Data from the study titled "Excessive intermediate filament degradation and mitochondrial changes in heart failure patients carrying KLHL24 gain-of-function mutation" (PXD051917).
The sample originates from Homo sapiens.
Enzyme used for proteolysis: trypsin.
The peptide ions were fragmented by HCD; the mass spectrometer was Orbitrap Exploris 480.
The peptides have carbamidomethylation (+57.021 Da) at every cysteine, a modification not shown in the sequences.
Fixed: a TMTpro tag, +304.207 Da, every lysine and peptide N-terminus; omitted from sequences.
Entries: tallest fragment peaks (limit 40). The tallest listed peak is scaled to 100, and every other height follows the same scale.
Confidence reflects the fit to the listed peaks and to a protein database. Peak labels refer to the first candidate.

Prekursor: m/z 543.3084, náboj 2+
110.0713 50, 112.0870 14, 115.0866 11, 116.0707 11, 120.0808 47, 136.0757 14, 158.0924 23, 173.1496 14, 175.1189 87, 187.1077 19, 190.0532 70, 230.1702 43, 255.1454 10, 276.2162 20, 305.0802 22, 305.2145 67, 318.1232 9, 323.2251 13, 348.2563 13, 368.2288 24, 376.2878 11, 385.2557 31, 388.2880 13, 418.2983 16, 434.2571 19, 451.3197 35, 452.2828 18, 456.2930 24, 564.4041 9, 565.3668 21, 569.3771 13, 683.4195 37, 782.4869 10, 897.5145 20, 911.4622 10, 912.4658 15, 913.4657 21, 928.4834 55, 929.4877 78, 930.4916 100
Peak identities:
- y1, 175.1189
- b1, 452.2828
- b2, 565.3668
- y1-NH3, 158.0924
- imm. R-NH3, 112.0870
- imm. F, 120.0808
- tag ion, 305.2145
First choice: FLMGSAR, 95%
Modifications: only the fixed ones
Calculated mass: 1084.6024 Da
Precursor error: -0.1 ppm
Cleavages seen: 3 of 6
Source protein: Transmembrane and coiled-coil domain-containing protein 3 (TMCO3, Q6UWJ1)